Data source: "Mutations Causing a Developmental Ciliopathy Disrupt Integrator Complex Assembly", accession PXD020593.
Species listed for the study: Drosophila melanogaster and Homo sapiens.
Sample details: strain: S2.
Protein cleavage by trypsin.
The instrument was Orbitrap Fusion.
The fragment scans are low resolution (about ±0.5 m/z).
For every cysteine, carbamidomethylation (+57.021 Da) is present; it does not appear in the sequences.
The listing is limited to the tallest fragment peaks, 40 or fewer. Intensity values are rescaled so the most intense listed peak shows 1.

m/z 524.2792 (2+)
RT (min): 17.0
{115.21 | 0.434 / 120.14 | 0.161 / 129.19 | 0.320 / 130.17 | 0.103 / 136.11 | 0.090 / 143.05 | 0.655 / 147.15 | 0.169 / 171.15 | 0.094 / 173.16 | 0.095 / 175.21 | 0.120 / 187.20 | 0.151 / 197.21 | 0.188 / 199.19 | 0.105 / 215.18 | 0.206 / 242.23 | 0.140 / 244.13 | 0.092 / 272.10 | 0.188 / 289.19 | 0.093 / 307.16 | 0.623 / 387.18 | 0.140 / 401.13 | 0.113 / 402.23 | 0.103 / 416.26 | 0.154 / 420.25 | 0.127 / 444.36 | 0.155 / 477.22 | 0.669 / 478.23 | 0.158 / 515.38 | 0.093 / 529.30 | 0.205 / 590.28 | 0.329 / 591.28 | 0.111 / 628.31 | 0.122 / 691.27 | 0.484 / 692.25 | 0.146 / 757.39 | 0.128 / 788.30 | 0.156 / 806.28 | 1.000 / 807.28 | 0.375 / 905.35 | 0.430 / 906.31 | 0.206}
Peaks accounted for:
147.15: y(1)+
307.16: y(2)+
420.25: y(3)+
477.22: y(4)+
590.28: y(5)+
691.27: y(6)+
806.28: y(7)+
905.35: y(8)+
143.05: b(2)+
242.23: b(3)+
628.31: b(7)+
129.19: y(1)-H2O+
289.19: y(2)-H2O+
788.30: y(7)-H2O+
115.21: a(2)+
515.38: precursor-H2O++
478.23: y(4)+ iso1
591.28: y(5)+ iso1
692.25: y(6)+ iso1
807.28: y(7)+ iso1
906.31: y(8)+ iso1
Top candidate: AAVDTIGICK
Est. probability: 0.99
Modifications: only the fixed ones
Formula: C44H78N12O15S
Monoisotopic mass: 1046.5430 Da
Mass error: +0.8 ppm
Bonds covered: 8 of 9
Protein's organism: Drosophila melanogaster
Order not fixed by the main ion series: none